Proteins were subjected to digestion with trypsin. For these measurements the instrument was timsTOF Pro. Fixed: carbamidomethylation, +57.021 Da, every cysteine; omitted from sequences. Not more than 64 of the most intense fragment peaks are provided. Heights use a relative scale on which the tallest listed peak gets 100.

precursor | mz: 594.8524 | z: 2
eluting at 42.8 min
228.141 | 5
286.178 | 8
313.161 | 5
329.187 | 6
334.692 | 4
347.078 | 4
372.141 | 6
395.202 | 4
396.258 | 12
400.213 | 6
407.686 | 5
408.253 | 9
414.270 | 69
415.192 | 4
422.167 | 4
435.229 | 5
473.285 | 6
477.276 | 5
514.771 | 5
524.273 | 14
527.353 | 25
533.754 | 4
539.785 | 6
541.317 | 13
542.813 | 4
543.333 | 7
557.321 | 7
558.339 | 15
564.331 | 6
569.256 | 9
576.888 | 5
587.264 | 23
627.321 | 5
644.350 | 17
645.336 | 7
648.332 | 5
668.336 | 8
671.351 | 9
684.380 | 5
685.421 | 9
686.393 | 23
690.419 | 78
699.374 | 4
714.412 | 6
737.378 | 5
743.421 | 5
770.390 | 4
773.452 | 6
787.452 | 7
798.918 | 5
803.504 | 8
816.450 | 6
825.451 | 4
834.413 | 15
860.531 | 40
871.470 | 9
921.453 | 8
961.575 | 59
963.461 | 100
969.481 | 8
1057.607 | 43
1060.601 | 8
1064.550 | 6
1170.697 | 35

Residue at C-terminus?
It is lysine (K).

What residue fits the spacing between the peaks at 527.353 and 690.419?
The interval measures 163.066 and matches tyrosine (Y), residue mass 163.063.

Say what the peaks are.
b3 329.187
y4-H2O 396.258
y4 414.270
y5 527.353
b6-H2O 644.350
b6-NH3 645.336
y6 690.419
y7 803.504
y8 860.531
y9 961.575
y10-H2O 1057.607

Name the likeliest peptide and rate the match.
INTGIYIPGLK (99%)

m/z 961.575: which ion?
The ion y9 accounts for m/z 961.575: the last 9 residues (TGIYIPGLK), charge 1+.

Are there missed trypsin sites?
Zero missed sites.